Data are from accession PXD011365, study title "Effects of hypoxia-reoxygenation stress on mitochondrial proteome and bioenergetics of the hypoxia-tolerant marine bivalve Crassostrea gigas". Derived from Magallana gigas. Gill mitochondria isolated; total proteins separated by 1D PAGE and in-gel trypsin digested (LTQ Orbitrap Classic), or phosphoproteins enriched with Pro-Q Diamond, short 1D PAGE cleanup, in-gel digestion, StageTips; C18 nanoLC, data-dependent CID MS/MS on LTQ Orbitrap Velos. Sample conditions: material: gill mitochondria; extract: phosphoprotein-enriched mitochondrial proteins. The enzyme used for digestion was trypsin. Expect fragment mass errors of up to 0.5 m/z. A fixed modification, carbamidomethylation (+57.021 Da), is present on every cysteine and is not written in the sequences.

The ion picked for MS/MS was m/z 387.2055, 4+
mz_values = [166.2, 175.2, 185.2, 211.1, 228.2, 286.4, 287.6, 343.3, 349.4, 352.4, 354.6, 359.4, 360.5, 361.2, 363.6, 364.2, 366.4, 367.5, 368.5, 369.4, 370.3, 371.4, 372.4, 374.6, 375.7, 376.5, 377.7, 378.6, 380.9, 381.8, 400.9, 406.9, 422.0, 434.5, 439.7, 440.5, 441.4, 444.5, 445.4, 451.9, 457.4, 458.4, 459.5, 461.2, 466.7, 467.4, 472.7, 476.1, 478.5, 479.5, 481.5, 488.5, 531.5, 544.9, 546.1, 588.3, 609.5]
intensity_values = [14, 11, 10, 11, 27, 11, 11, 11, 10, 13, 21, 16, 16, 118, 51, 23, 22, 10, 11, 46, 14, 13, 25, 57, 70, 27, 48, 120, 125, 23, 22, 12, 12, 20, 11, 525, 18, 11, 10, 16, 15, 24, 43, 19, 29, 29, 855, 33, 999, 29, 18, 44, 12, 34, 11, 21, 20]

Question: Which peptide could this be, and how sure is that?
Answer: INTELGKSENERR
Confidence in the match: almost certain

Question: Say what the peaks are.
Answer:
b2	228.2
b7 2+	378.6
y11 3+	440.5
y12 3+	478.5
y9 2+	544.9
y10 2+	609.5

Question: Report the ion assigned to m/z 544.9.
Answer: Peak at m/z 544.9, assigned y9 2+: the last 9 residues (LGKSENERR), charge 2+.

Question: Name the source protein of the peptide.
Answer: Mitochondria-eating protein C-terminal domain-containing protein (CGI_10002332, K1PU25), residues 527 to 539 (shared; other genes: 1).

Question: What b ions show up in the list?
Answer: b2 and b7.

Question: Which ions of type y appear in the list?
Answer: y9, y10, y11 and y12.